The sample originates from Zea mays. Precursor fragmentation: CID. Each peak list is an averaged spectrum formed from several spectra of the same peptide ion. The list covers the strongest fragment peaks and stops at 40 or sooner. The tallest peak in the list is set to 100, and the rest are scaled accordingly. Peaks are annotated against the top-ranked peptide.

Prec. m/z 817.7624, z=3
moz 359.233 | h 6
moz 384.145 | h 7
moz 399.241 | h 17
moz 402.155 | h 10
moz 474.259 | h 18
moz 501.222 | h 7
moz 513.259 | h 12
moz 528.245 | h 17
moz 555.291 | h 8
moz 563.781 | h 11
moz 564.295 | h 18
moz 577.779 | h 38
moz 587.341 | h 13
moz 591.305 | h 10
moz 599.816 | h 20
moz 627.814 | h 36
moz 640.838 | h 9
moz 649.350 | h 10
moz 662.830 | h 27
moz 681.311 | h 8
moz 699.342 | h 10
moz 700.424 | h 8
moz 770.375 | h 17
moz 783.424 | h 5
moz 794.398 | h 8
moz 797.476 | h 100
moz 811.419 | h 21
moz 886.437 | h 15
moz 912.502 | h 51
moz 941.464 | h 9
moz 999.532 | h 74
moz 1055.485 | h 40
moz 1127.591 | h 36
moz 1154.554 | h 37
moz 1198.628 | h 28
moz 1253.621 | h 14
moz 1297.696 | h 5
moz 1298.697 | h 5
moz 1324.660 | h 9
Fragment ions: 359.233 y3 +ALR, 474.259 y4 +D, 587.341 y5 +L, 700.424 y6 +L, 797.476 y7 +P, 399.241 y7++, 912.502 y8 +D, 999.532 y9 +S, 1127.591 y10 +Q, 564.295 y10++, 1198.628 y11 +A, 599.816 y11++, 1297.696 y12 +V, 649.350 y12++, 513.259 b5, 811.419 b8 +NAL, 1055.485 b10 +ED, 1154.554 b11 +V, 1253.621 b12 +V, 1324.660 b13 +A, 555.291 y10-H2O++, 591.305 y11-NH3++, 640.838 y12-NH3++, 681.311 b7-NH3, 794.398 b8-NH3, 783.424 a8, 402.155 AQSD internal, 1298.697 y12 13C
Shortlist: {"LAEAQNALEDVVAQSDPLLDALR": "very strong, 99%"}
PTMs: none | Elemental formula: C105H175N29O38 | Monoisotopic mass: 2450.2653 Da | Matched intensity: 75% | Bond coverage: 13 of 22